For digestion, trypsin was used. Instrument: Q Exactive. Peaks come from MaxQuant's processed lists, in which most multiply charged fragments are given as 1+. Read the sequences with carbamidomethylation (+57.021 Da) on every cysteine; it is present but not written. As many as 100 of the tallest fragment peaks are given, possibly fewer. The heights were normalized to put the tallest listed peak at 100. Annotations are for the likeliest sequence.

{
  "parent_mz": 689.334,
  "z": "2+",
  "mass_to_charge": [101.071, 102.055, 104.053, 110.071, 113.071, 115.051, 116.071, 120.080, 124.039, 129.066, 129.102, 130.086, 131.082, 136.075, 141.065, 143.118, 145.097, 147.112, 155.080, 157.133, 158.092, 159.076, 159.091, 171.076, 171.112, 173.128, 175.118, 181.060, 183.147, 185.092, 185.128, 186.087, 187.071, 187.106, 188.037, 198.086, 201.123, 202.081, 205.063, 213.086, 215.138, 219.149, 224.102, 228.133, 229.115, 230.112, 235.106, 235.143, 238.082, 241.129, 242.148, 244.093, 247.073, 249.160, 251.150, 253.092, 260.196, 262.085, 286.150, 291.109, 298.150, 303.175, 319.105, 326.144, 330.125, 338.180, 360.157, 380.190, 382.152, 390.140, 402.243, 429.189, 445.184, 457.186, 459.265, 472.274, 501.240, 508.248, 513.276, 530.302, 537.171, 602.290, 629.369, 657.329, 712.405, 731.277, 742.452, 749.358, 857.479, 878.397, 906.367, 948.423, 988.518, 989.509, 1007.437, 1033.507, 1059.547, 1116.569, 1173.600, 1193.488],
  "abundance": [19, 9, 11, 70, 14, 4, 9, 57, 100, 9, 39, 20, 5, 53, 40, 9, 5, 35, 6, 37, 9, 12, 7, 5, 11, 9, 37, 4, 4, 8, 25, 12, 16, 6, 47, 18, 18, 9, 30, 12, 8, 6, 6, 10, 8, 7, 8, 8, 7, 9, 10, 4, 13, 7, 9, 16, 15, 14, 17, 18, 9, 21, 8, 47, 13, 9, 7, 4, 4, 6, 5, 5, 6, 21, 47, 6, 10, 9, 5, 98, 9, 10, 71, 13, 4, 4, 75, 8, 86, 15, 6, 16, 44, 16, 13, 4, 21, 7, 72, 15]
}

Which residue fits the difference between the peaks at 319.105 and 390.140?
Gap of 71.035 observed, consistent with residue mass 71.037 for alanine (A).

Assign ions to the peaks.
175.118 = y1; 303.175 = y2; 402.243 = y3; 459.265 = y4; 530.302 = y5; 629.369 = y6; 742.452 = y7; 857.479 = y8; 988.518 = y9; 1059.547 = y10; 1116.569 = y11; 1173.600 = y12; 205.063 = b2; 262.085 = b3; 319.105 = b4; 390.140 = b5; 158.092 = y1-NH3; 286.150 = y2-NH3; 513.276 = y5-NH3; 141.065 = b2-CH4SO; 198.086 = b3-CH4SO; 326.144 = b5-CH4SO; 457.186 = b6-CH4SO; 731.277 = b8-H2O; 291.109 = a4; 657.329 = precursor-CH4SO++; 186.087 = internal GGA; 228.133 = internal VAG; 360.157 = internal MDL; 101.071 = imm. Q; 104.053 = imm. M

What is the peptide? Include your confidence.
GM[Oxidation]GGAMDLVAGVQR
Certainty: 0.99

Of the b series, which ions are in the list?
b2, b3, b4 and b5.

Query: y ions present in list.
y1, y2, y3, y4, y5, y6, y7, y8, y9, y10, y11 and y12.

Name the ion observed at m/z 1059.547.
The peak at m/z 1059.547 is assigned to y10, which represents the last 10 residues (AMDLVAGVQR), charge 1+.